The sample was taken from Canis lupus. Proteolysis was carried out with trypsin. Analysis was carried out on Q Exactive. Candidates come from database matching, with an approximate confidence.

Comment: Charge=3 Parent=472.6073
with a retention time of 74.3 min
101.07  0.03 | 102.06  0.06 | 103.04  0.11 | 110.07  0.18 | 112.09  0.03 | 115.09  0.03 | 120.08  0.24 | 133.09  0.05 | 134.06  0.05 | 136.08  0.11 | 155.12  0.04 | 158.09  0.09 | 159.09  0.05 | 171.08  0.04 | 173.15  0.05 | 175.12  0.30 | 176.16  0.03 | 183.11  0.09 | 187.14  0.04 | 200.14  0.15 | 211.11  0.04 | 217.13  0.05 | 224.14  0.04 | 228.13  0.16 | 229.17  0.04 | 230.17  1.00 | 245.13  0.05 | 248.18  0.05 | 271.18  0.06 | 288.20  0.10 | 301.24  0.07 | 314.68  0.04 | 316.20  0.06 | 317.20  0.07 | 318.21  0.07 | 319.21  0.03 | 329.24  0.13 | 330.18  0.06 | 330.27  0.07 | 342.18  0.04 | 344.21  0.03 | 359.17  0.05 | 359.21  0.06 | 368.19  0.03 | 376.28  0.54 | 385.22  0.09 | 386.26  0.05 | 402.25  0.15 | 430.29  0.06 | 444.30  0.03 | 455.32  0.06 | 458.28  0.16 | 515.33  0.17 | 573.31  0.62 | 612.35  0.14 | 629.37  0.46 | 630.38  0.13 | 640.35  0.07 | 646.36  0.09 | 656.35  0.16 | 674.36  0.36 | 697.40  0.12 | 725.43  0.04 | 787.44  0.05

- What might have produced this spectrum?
  (tmt)-VEDTLNLNLR (prob. 99%)

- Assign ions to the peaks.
  E immonium (102.06) | R-NH3 immonium (112.09) | y1-NH3 (158.09) | y1 (175.12) | int(LN-CO) (200.14) | int(LN) (228.13) | tag ion (230.17) | y2-NH3 (271.18) | y2 (288.20) | a1 (301.24) | b1 (329.24) | int(NLN) (342.18) | y3-NH3 (385.22) | y3 (402.25) | a2 (430.29) | b2 (458.28) | y4 (515.33) | b3 (573.31) | y5-NH3 (612.35) | y5 (629.37) | a4 (646.36) | b4-H2O (656.35) | b4 (674.36) | y6-NH3 (725.43) | b5 (787.44)

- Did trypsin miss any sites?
  No.

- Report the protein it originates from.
  C4a anaphylatoxin (LOC481722, A0A8P0PB17), residues 637 to 646 (not unique: other genes encoding it, 1).

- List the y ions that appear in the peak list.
  y1, y2, y3, y4 and y5.